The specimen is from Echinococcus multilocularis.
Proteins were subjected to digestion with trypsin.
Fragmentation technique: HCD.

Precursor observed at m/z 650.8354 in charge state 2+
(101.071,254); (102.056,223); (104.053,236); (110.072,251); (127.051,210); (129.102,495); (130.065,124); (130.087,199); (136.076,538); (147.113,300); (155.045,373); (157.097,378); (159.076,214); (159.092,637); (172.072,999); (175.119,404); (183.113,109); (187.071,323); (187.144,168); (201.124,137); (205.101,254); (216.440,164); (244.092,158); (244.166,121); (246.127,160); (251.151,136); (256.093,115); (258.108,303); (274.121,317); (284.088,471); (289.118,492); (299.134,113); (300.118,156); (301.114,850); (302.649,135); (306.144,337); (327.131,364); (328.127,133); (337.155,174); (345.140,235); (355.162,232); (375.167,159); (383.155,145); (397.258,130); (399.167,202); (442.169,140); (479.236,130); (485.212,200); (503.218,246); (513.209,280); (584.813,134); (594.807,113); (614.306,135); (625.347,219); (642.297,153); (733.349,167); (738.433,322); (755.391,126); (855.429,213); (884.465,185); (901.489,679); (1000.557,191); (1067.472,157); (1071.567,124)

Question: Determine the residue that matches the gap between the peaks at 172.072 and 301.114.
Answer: The interval measures 129.042 and matches glutamate (E), residue mass 129.043.

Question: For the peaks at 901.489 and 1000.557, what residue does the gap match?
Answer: The step is 99.068; valine (V) has residue mass 99.068 and matches it.

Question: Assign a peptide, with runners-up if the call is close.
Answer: {"GNEVYLNNHLK": "99%"}

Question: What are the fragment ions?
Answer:
147.113  y_1
397.258  y_3
625.347  y_5
738.433  y_6
901.489  y_7
1000.557  y_8
172.072  b_2
301.114  b_3
129.102  y_1-H2O
130.087  y_1-NH3
884.465  y_7-NH3
155.045  b_2-NH3
284.088  b_3-NH3
383.155  b_4-NH3
479.236  LNNH internal
102.056  immonium E
110.072  immonium H
136.076  immonium Y

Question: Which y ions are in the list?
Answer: y1, y3, y5, y6, y7 and y8.

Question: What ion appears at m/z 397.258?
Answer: The identity of the m/z 397.258 peak is y_3: the last 3 residues (HLK), charge 1+.

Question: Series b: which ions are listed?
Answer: b2 and b3.